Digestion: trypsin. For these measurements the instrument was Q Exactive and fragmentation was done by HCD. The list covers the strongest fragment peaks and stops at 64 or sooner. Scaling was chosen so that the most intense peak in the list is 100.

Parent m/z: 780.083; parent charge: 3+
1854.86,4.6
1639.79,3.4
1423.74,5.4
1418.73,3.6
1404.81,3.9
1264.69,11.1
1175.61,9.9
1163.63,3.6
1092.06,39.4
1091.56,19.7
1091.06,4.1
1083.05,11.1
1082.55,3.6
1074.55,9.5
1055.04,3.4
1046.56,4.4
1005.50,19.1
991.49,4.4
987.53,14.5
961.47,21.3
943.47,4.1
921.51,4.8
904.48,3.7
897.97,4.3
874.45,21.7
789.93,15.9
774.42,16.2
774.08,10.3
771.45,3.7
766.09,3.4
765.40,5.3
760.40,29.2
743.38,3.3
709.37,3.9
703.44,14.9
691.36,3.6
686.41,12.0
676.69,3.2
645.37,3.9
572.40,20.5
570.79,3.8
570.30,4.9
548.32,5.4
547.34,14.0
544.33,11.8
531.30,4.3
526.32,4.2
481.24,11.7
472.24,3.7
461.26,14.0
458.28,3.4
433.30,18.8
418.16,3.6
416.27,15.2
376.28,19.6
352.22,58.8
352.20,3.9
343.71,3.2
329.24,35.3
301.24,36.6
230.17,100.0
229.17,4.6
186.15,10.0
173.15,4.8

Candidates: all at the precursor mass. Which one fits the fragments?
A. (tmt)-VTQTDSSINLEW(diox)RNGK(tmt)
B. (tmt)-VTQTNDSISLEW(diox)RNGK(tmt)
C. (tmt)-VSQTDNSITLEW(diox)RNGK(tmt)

C fits best.

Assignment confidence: high, 90%
Assignments: 376.28 (y1), 433.30 (y2), 547.34 (y3), 703.44 (y4), 352.22 (y4^2+), 921.51 (y5), 461.26 (y5^2+), 1163.63 (y7), 1264.69 (y8), 789.93 (y11^2+), 897.97 (y13^2+), 1005.50 (y15^2+), 329.24 (b1), 416.27 (b2), 544.33 (b3), 645.37 (b4), 760.40 (b5), 874.45 (b6), 961.47 (b7), 1074.55 (b8), 1175.61 (b9), 686.41 (y4-17), 343.71 (y4-17^2+), 904.48 (y5-17), 526.32 (b3-18), 743.38 (b5-17), 943.47 (b7-18), 301.24 (a1), 1046.56 (a8), 774.08 (precursor-18^3+), 774.42 (precursor-17^3+), 418.16 (internal TDNS), 230.17 (whole tag)